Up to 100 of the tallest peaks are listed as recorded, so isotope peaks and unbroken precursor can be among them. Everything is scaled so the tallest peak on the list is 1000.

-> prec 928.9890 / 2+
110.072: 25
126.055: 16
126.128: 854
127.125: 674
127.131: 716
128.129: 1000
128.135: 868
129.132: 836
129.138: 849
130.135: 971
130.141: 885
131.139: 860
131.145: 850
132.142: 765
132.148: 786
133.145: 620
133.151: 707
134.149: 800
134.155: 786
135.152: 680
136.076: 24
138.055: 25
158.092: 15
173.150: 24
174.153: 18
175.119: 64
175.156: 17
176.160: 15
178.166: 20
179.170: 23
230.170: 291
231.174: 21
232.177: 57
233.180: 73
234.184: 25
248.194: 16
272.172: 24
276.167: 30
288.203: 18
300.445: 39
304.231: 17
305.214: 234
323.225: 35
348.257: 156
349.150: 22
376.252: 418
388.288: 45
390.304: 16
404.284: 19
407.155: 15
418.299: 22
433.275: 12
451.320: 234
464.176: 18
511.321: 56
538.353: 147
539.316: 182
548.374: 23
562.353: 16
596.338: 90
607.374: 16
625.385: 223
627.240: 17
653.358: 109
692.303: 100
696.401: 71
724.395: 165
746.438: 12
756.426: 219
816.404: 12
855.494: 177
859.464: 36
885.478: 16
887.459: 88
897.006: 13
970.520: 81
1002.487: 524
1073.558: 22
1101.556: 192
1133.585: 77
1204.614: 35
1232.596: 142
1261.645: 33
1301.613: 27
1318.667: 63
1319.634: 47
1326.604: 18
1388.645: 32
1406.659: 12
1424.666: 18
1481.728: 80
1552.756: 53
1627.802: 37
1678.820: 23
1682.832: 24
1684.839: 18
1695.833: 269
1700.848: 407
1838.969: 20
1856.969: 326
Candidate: [TMTpro]-AYGGAYDVMSSK[TMTpro] [near certain]
Modified residues: a TMTpro tag on the N-terminus and a TMTpro tag on K12
Theoretical neutral mass: 1855.9635 Da
Error: -0.0 ppm
Bond coverage: 11 of 11
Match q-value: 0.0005
From protein: Propionyl-CoA carboxylase beta chain, mitochondrial (PCCB, P05166)
Protein's organism: Homo sapiens
Neutral mass: 1855.963 Da
Peak annotations: reporter ion = 126.128 | reporter ion = 127.125 | reporter ion = 127.131 | reporter ion = 128.129 | reporter ion = 128.135 | reporter ion = 129.132 | reporter ion = 129.138 | reporter ion = 130.135 | reporter ion = 130.141 | reporter ion = 131.139 | reporter ion = 131.145 | reporter ion = 132.142 | reporter ion = 132.148 | reporter ion = 133.145 | reporter ion = 133.151 | reporter ion = 134.149 | reporter ion = 134.155 | reporter ion = 135.152 | Imm-Y = 136.076 | whole tag = 305.214 | a1+ = 348.257 | int YGGA = 349.150 | b1+ = 376.252 | int GAYD = 407.155 | y1+ = 451.320 | a2+ = 511.321 | y2+ = 538.353 | b2+ = 539.316 | b3+ = 596.338 | y3-H2O+ = 607.374 | y3+ = 625.385 | b4+ = 653.358 | a5+ = 696.401 | b5+ = 724.395 | y4+ = 756.426 | y5+ = 855.494 | a6+ = 859.464 | b6+ = 887.459 | y6+ = 970.520 | b7+ = 1002.487 | a8+ = 1073.558 | b8+ = 1101.556 | y7+ = 1133.585 | y8+ = 1204.614 | b9+ = 1232.596 | y9+ = 1261.645 | b10-H2O+ = 1301.613 | y10+ = 1318.667 | b10+ = 1319.634 | b11-H2O+ = 1388.645 | b11+ = 1406.659 | y11+ = 1481.728 | parent+ = 1856.969

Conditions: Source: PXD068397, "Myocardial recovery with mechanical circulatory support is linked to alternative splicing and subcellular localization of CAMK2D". Species of origin: Homo sapiens. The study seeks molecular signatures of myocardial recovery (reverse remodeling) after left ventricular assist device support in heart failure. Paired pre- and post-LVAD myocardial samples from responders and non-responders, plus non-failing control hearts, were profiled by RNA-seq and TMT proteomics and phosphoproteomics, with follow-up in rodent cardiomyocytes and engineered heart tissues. Cleavage enzyme: trypsin. The data come from Q Exactive HF-X. Fragment peaks have been charge-reduced to 1+ wherever their charge could be determined.